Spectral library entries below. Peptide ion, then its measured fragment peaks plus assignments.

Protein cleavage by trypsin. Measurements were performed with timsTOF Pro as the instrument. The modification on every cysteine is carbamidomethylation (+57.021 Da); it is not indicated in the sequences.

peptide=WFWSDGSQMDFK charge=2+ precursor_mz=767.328
234.128 -- 58
244.111 -- 54
249.157 -- 133
277.152 -- 99 y2-NH3
289.130 -- 182
306.159 -- 635 a2
334.153 -- 249 b2
376.184 -- 72
409.207 -- 85 y3
415.227 -- 40
424.219 -- 116
433.238 -- 100
442.762 -- 70
475.210 -- 73
488.201 -- 64
503.206 -- 45
520.232 -- 173 b3
529.344 -- 73
540.244 -- 118 y4
546.324 -- 76
567.311 -- 42
591.736 -- 85
599.265 -- 46
600.749 -- 146 y10++
645.299 -- 54
651.289 -- 44
652.328 -- 107
657.769 -- 41
659.402 -- 50
665.788 -- 54
676.413 -- 62
721.240 -- 76
744.818 -- 74
750.401 -- 46
755.343 -- 97 y6
758.312 -- 135 precursor-H2O++
759.405 -- 144
761.061 -- 45
764.365 -- 55
812.354 -- 470 y7
872.531 -- 385
884.519 -- 618
907.325 -- 71
927.385 -- 329 y8
997.395 -- 62 y9-NH3
999.544 -- 407
1014.417 -- 939 y9
1016.587 -- 98
1112.631 -- 137
1150.548 -- 48
1183.466 -- 185
1183.478 -- 48 y10-NH3
1200.494 -- 1000 y10
1259.691 -- 307
1274.683 -- 112
1347.564 -- 312 y11
1357.555 -- 59
1499.600 -- 104
1517.613 -- 198
1531.737 -- 76
1531.830 -- 77
1533.641 -- 113 precursor
1533.833 -- 103
2277.708 -- 55
Certainty: 99%

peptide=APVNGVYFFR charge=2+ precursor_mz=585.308
194.233 -- 57
263.135 -- 28
275.135 -- 28
282.102 -- 45
283.140 -- 29
294.174 -- 33
305.156 -- 29 y2-NH3
312.170 -- 30
314.095 -- 29
328.222 -- 28
332.107 -- 57
359.153 -- 40
367.158 -- 29
375.219 -- 44
376.217 -- 57
386.215 -- 37
395.211 -- 37
401.155 -- 43
423.239 -- 31
434.198 -- 47
452.227 -- 39 y3-NH3
469.254 -- 53 y3
479.214 -- 44
489.263 -- 90
489.700 -- 42
495.766 -- 28
506.753 -- 28
508.692 -- 27
514.795 -- 31
521.268 -- 33 b6-NH3
541.271 -- 71 y9-NH3++
552.751 -- 28
563.226 -- 39
564.244 -- 29
587.315 -- 99
590.292 -- 36
602.351 -- 57
603.331 -- 64
615.298 -- 91 y4-NH3
632.317 -- 339 y4
632.335 -- 41
657.330 -- 35
661.342 -- 28
689.377 -- 301
691.445 -- 31
731.391 -- 113 y5
746.284 -- 28
788.409 -- 344 y6
788.539 -- 34
790.349 -- 29
794.380 -- 54
838.451 -- 132
856.450 -- 31
884.457 -- 30
885.421 -- 79 y7-NH3
902.450 -- 1000 y7
912.553 -- 81
913.418 -- 71
951.466 -- 110
985.494 -- 78
1001.518 -- 462 y8
1001.666 -- 32
1013.484 -- 33
1098.566 -- 259 y9
Certainty: 99%

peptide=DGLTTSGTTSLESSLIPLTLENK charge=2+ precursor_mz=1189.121
390.200 -- 19 y3
426.274 -- 15
452.213 -- 16
465.179 -- 13
482.219 -- 12
488.232 -- 10 b5
503.285 -- 35 y4
504.271 -- 10
557.271 -- 21
587.297 -- 14 y5-NH3
593.294 -- 16
604.330 -- 38 y5
609.224 -- 16
614.281 -- 22 b7-H2O
638.313 -- 15
640.365 -- 15
643.250 -- 16
688.310 -- 17
719.321 -- 14
721.070 -- 17
732.286 -- 33
781.350 -- 14
797.441 -- 16 y7-NH3
798.382 -- 14
814.464 -- 551 y7
814.516 -- 13
816.404 -- 13
824.460 -- 13
825.349 -- 20
873.924 -- 17
896.402 -- 14
903.402 -- 15 b10-H2O
927.549 -- 39 y8
927.615 -- 13
967.010 -- 12
972.512 -- 17
998.527 -- 17
1016.481 -- 14 b11-H2O
1021.619 -- 14
1034.479 -- 22
1040.634 -- 14 y9
1046.551 -- 65 y20++
1128.437 -- 17
1141.610 -- 17
1158.103 -- 20
1163.540 -- 29 b12
1171.609 -- 13
1174.077 -- 16
1190.985 -- 13
1250.568 -- 15 b13
1343.738 -- 32 y12
1357.666 -- 31
1427.598 -- 10
1432.694 -- 15
1546.781 -- 11
1563.783 -- 20 b16
1565.788 -- 13
1568.747 -- 15
2359.216 -- 54
2377.222 -- 1000 precursor
2380.121 -- 61
Certainty: 99%

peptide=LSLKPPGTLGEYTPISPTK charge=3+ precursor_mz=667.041
243.187 -- 42
327.197 -- 65 y3-H2O
335.169 -- 89
345.213 -- 156 y3
353.181 -- 111 int PPGT
373.253 -- 40
399.218 -- 66
414.196 -- 40
414.229 -- 39 y4-H2O
432.243 -- 408 y4
438.270 -- 83
445.154 -- 49
459.519 -- 54
460.648 -- 45
463.226 -- 40
469.732 -- 38
481.272 -- 55
496.272 -- 38 int PISPT
519.277 -- 40
529.301 -- 44
537.786 -- 43
545.327 -- 105 y5
555.278 -- 62 int PGTLGE
557.420 -- 41
569.606 -- 65
585.297 -- 45
594.144 -- 40
594.361 -- 102
614.328 -- 51
634.320 -- 51
635.318 -- 54
637.373 -- 41
641.049 -- 50
642.380 -- 1000 y6
644.412 -- 54
647.251 -- 39
651.376 -- 105
652.326 -- 172
652.338 -- 96
677.836 -- 49
735.398 -- 39
735.415 -- 65
743.427 -- 339 y7
750.460 -- 39
753.434 -- 42
776.471 -- 126 b8-H2O
779.910 -- 144
780.424 -- 223
794.474 -- 369 b8
826.385 -- 65
843.454 -- 104 y16++
851.516 -- 52
872.438 -- 41
906.492 -- 230 y8
916.437 -- 88
925.498 -- 41
944.018 -- 46
963.560 -- 143
980.530 -- 70
1020.506 -- 42
1035.529 -- 75 y9
1092.550 -- 358 y10
1093.617 -- 162 b11
1539.800 -- 159 y15-H2O
Certainty: 99%